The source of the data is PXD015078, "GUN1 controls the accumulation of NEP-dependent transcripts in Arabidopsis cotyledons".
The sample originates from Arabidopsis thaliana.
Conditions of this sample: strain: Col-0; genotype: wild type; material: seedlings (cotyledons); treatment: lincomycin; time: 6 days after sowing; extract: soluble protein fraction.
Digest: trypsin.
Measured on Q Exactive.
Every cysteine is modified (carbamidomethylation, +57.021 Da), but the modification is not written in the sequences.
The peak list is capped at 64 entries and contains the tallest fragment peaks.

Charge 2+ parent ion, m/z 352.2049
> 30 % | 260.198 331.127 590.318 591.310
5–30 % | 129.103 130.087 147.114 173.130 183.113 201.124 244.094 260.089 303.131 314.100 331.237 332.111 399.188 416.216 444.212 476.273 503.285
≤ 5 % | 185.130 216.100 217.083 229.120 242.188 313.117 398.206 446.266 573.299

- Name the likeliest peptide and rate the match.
  1. ISGDALK: near certain, 99%

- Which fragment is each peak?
    590.318 y6
  331.127 internal-SGDA
  260.198 y2
  260.089 internal-SGD
  147.114 y1
  503.285 y5
  129.103 y1-H2O
  416.216 a5
  173.130 a2
  444.212 b5
  244.094 internal-GDA
  331.237 y3
  130.087 y1-NH3
  201.124 b2
  183.113 b2-H2O
  242.188 y2-H2O
  573.299 y6-NH3
  446.266 y4
  185.130 internal-AL

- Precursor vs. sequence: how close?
  Calculated m/z 352.2029 implies an error of +5.7 ppm.

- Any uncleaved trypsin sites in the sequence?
  Zero.

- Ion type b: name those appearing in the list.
  b2 and b5.

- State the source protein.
  Bifunctional enolase 2/transcriptional activator (ENO2, P25696), residues 278 to 284 (other genes whose proteins hold it: 3).